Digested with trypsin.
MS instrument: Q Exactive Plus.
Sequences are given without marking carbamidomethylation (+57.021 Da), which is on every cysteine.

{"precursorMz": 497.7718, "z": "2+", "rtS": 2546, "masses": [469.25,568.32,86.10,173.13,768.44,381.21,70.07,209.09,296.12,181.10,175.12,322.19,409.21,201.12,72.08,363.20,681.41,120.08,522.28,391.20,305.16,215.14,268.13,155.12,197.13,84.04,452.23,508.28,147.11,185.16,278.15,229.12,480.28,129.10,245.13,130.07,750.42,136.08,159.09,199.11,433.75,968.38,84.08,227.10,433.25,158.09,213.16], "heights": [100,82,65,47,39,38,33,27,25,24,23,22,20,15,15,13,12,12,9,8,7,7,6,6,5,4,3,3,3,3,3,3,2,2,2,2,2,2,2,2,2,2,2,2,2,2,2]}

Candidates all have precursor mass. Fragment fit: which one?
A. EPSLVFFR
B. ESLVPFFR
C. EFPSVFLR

Option A, EPSLVFFR.

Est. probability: 99%
Assigned peaks: 175.12 y1, 322.19 y2, 469.25 y3, 568.32 y4, 681.41 y5, 768.44 y6, 433.25 y7++, 227.10 b2, 158.09 y1-NH3, 305.16 y2-NH3, 452.23 y3-NH3, 750.42 y6-H2O, 209.09 b2-H2O, 296.12 b3-H2O, 409.21 b4-H2O, 508.28 b5-H2O, 199.11 a2, 173.13 internal SL-CO, 185.16 internal LV-CO, 201.12 internal SL, 213.16 internal LV, 70.07 immonium P, 72.08 immonium V, 84.04 immonium E-H2O, 86.10 immonium L/I, 120.08 immonium F